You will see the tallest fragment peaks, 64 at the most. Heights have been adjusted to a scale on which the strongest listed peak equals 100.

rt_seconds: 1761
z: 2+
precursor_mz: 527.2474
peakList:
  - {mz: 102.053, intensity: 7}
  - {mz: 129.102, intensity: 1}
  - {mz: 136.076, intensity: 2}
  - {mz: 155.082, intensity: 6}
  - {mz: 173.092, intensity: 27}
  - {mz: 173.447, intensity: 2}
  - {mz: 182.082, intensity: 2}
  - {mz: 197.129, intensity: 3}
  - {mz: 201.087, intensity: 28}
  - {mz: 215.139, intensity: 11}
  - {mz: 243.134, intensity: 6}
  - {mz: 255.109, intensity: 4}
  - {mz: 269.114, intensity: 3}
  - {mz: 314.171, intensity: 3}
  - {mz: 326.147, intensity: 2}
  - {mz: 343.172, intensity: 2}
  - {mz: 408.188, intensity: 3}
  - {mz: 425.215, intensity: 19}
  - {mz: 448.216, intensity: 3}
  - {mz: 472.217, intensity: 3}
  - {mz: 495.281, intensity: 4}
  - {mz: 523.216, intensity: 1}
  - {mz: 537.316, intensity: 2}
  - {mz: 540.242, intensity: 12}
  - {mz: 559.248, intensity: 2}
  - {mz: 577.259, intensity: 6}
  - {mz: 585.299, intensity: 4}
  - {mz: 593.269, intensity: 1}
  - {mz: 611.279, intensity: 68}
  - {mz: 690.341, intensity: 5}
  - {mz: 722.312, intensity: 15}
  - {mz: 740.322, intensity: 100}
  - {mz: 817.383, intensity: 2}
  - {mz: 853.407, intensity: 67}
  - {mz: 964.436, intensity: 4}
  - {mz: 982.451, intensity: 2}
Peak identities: 182.082 y1 +Y; 269.114 y2 +S; 425.215 y3 +R; 540.242 y4 +D; 611.279 y5 +A; 740.322 y6 +E; 853.407 y7 +I; 982.451 y8 +E; 201.087 b2 +AE; 314.171 b3 +I; 408.188 y3-NH3; 523.216 y4-NH3; 593.269 y5-H2O; 722.312 y6-H2O; 964.436 y8-H2O; 173.092 a2; 215.139 internal-EI-CO; 243.134 internal-EI; 343.172 internal-ADR; 472.217 internal-EADR; 136.076 imm. Y
Sequence: AEIEADRSY
P(correct): 0.99
Precursor error: +2.6 ppm
Backbone bonds with an ion: 8 of 8
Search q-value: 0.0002
Organism: Homo sapiens
Observed mass: 1052.480 Da

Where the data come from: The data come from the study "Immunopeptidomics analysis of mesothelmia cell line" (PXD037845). This one is from Homo sapiens. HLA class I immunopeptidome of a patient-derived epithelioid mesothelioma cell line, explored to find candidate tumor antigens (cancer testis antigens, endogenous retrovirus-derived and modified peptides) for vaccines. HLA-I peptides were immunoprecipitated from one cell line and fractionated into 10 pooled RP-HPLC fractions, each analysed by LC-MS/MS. Sample preparation did not include digestion with a protease. Spectra from Orbitrap Fusion.